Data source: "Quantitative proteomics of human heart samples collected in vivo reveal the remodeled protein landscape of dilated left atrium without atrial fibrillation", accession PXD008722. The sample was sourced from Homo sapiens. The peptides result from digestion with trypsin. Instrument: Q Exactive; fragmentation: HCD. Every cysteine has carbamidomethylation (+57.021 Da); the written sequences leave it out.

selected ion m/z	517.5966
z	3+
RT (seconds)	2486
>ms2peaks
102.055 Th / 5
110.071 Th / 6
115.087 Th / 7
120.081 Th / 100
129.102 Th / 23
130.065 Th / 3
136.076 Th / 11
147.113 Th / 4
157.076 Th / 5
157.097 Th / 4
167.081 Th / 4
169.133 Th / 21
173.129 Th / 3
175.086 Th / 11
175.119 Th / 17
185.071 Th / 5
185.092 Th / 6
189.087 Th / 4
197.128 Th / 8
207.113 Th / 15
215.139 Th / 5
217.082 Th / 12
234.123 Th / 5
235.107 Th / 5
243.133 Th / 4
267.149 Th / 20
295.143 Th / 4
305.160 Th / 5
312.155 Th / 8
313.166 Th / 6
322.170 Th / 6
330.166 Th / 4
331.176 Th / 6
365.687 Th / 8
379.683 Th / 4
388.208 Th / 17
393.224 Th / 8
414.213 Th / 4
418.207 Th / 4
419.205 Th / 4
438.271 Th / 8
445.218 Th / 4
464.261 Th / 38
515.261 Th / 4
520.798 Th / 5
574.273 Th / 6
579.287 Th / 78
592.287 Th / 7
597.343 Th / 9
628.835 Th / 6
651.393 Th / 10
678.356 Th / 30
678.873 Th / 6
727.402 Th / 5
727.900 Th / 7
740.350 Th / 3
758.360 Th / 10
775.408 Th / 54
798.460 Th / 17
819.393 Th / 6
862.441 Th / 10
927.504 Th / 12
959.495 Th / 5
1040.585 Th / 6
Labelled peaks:
- 120.081: imm F
- 157.097: internal-PS-CO
- 167.081: internal-PS-H2O
- 169.133: internal-PV-CO
- 175.086: a1
- 175.119: y1
- 185.092: internal-PS
- 197.128: internal-PV
- 305.160: y2-NH3
- 312.155: internal-PVD
- 313.166: b2-H2O
- 331.176: b2
- 379.683: b6-H2O 2+
- 388.208: y7 2+
- 393.224: y3
- 445.218: b3
- 464.261: y4
- 574.273: b4-H2O
- 579.287: y5
- 592.287: b4
- 678.356: y6
- 758.360: b6-H2O
- 775.408: y7
- 862.441: y8
- 959.495: y9
Interpretation: W(+15.99)KNFPSPVDAAFR [0.70]
Measured neutral mass: 1549.768 Da